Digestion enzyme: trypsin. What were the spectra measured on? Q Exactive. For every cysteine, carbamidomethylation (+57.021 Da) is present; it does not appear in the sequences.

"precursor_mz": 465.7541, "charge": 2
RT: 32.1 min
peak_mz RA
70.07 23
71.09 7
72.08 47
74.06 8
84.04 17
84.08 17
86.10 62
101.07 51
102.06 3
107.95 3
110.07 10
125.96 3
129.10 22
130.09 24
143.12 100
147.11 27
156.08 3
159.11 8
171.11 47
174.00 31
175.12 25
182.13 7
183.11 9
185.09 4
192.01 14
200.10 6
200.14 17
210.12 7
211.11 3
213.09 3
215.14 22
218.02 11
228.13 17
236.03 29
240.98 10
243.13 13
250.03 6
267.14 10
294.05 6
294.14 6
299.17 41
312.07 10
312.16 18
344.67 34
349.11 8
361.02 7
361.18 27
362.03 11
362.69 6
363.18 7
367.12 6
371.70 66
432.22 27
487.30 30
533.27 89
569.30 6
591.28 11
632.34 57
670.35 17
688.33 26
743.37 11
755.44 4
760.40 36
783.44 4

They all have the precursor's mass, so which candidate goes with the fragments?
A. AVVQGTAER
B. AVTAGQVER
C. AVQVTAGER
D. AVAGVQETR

(C)

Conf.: near certain
Peaks accounted for:
| m/z | ion |
|---|---|
| 175.12 | y1 |
| 361.18 | y3 |
| 432.22 | y4 |
| 533.27 | y5 |
| 267.14 | y5++ |
| 632.34 | y6 |
| 760.40 | y7 |
| 171.11 | b2 |
| 299.17 | b3 |
| 743.37 | y7-NH3 |
| 371.70 | y7-H2O++ |
| 143.12 | a2 |
| 200.14 | int. VQ-CO |
| 228.13 | int. VQ |
| 72.08 | imm(V) |
| 74.06 | imm(T) |
| 84.04 | imm(E-H2O) |
| 101.07 | imm(Q) |
| 102.06 | imm(E) |